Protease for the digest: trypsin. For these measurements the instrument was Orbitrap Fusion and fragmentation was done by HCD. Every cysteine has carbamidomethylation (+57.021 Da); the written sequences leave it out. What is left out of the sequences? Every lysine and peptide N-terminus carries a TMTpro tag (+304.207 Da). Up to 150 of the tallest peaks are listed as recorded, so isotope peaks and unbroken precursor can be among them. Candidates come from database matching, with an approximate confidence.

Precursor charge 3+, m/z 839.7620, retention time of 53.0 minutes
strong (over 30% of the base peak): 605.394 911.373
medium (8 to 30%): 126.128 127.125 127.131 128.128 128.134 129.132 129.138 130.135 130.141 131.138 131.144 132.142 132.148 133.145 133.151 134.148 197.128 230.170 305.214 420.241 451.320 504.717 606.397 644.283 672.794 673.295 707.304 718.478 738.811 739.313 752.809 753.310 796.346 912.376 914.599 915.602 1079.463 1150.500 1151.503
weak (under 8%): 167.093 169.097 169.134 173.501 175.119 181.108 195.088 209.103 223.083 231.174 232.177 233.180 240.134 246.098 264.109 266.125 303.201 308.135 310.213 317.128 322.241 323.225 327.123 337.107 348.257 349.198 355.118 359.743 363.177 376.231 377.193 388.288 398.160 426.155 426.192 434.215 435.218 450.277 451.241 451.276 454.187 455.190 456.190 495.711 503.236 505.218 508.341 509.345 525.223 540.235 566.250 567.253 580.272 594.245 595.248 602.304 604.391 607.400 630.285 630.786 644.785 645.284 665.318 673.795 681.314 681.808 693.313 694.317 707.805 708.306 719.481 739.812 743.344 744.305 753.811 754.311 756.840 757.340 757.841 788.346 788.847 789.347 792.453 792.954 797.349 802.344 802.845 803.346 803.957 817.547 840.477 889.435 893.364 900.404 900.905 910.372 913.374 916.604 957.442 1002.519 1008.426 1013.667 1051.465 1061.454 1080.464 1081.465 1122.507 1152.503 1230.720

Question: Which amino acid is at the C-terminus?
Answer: Lysine, i.e. K.

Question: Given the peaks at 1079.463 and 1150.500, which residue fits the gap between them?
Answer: The step is 71.037; alanine (A) has residue mass 71.037 and matches it.

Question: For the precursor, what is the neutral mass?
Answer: 2516.264 Da. Working: subtract the proton mass 1.00728 from the m/z, then multiply by 3.

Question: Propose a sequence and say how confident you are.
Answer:
- DCTDDPAAHGCVPVLPGK: 99%

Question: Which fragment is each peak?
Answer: y1 at 451.32, y2 at 508.34, y3 at 605.39, y3(2+) at 303.20, y4 at 718.48, y4(2+) at 359.74, y5 at 817.55, y6 at 914.60, y7 at 1013.67, y9 at 1230.72, y13(2+) at 803.96, b1 at 420.24, b2 at 580.27, b3 at 681.31, b4 at 796.35, b5 at 911.37, b6 at 1008.43, b7 at 1079.46, b8 at 1150.50, b9(2+) at 644.28, b10(2+) at 672.79, b11(2+) at 752.81, b12(2+) at 802.34, b14(2+) at 900.40, b5-18 at 893.36, b7-18 at 1061.45, a7 at 1051.47, a8 at 1122.51, int. HG-28 at 167.09, int. PA at 169.10, int. VP-28 at 169.13, int. AH-28 at 181.11, int. HG at 195.09, int. VP at 197.13, int. AH at 209.10, int. PAA at 240.13, int. AHG at 266.13, int. PVL at 310.21, int. GCV at 317.13, int. HGC at 355.12, int. PAAH at 377.19, int. AHGC at 426.16, int. PAAHG at 434.22, int. HGCV at 454.19, int. PAAHGC at 594.25, intact tag at 305.21, tag reporter at 126.13, tag reporter at 127.13, tag reporter at 127.13, tag reporter at 128.13, tag reporter at 128.13, tag reporter at 129.13, tag reporter at 129.14, tag reporter at 130.14, tag reporter at 130.14, tag reporter at 131.14, tag reporter at 131.14, tag reporter at 132.14, tag reporter at 132.15, tag reporter at 133.15, tag reporter at 133.15, tag reporter at 134.15, int. PAAHG isotope at 435.22, int. HGCV isotope at 455.19, y2 isotope at 509.35, int. PAAHGC isotope at 595.25, y3 isotope at 606.40, y3 2nd isotope at 607.40, b9(2+) isotope at 644.79, b9(2+) 2nd isotope at 645.28, b10(2+) isotope at 673.30, b10(2+) 2nd isotope at 673.80, y4 isotope at 719.48, b11(2+) isotope at 753.31, b11(2+) 2nd isotope at 753.81, b11(2+) 3rd isotope at 754.31, b4 isotope at 797.35, b12(2+) isotope at 802.85, b12(2+) 2nd isotope at 803.35, b14(2+) isotope at 900.91, b5 isotope at 912.38, b5 2nd isotope at 913.37, y6 isotope at 915.60, y6 2nd isotope at 916.60, b7 isotope at 1080.46, b7 2nd isotope at 1081.47, b8 isotope at 1151.50, b8 2nd isotope at 1152.50

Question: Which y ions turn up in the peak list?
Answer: y1, y2, y3, y4, y5, y6, y7, y9 and y13.

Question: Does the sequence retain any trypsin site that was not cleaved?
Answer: None.

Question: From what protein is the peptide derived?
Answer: Transforming, acidic coiled-coil containing protein 1 (Tacc1, A0ABK0LGK2), residues 180 to 197.